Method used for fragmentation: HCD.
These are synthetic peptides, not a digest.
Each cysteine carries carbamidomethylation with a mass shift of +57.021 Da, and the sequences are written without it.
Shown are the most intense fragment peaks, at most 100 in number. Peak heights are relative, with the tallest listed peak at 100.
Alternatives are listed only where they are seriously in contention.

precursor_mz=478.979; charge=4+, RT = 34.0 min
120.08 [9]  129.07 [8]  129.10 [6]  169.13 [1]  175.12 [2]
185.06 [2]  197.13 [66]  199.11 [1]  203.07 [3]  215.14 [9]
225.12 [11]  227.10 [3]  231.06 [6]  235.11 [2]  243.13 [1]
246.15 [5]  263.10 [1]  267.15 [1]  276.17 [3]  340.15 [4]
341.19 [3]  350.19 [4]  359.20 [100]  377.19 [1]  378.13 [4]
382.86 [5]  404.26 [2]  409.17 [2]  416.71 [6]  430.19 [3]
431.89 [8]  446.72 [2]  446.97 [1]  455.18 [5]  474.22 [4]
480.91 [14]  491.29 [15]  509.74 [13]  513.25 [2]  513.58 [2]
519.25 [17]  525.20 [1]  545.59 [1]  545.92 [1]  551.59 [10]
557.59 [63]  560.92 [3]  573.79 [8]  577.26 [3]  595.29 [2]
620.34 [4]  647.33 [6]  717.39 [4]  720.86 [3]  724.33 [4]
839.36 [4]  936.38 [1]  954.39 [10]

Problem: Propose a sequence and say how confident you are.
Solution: EIDDFFKADDPESTKR
Probability: 99%

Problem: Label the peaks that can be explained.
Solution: y1 175.12; y3 404.26; y4 491.29; y4 2+ 246.15; y5 620.34; y6 717.39; y6 2+ 359.20; y7 2+ 416.71; y8 2+ 474.22; y9 2+ 509.74; y10 2+ 573.79; y10 3+ 382.86; y11 2+ 647.33; y11 3+ 431.89; y12 2+ 720.86; y12 3+ 480.91; y13 3+ 519.25; y14 3+ 557.59; y15 3+ 595.29; y15 4+ 446.72; b2 243.13; y6-H2O 2+ 350.19; b2-H2O 225.12; b3-H2O 340.15; b4-H2O 455.18; a2 215.14; int. PE-CO 199.11; int. DD-CO 203.07; int. PE 227.10; int. DD 231.06; int. DF-CO 235.11; int. DF 263.10; int. FK 276.17; int. DDF 378.13; int. KADD 430.19; int. DDFF 525.20; imm(F) 120.08; y15 4+ isotope 446.97